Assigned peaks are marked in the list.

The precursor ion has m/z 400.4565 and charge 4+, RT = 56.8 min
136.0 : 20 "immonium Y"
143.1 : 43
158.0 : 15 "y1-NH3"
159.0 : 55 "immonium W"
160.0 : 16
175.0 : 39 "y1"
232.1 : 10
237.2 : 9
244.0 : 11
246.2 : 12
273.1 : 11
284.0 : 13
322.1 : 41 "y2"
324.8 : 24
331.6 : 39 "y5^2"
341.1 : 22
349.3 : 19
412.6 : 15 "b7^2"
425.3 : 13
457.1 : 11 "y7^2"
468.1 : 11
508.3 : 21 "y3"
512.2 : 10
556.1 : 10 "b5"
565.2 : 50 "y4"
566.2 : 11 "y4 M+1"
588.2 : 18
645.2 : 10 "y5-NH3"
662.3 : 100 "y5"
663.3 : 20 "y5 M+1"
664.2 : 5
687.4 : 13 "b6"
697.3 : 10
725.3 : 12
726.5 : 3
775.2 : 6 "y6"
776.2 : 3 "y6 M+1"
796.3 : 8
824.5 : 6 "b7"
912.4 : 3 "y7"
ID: VYHVGMHIPGWFR
Match confidence: 99%
Other contenders: none close
Molecular formula: C77H107N21O15S | Theoretical neutral mass: 1597.7976 Da | Precursor error: -0.5 ppm | Matched intensity: 64% | Cleavages seen: 8 of 12 | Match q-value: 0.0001 | Organism: Mus musculus | Measured neutral mass: 1597.797 Da

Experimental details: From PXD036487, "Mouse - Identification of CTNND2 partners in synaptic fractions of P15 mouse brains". Sample source (organism): Mus musculus. Sample details: strain: Swiss; material: brain synaptic membrane fraction; time: postnatal day 15. Digestion of the proteins employed trypsin. MS/MS on Orbitrap Fusion, fragmentation by HCD. Fragment tolerance: 0.5 m/z.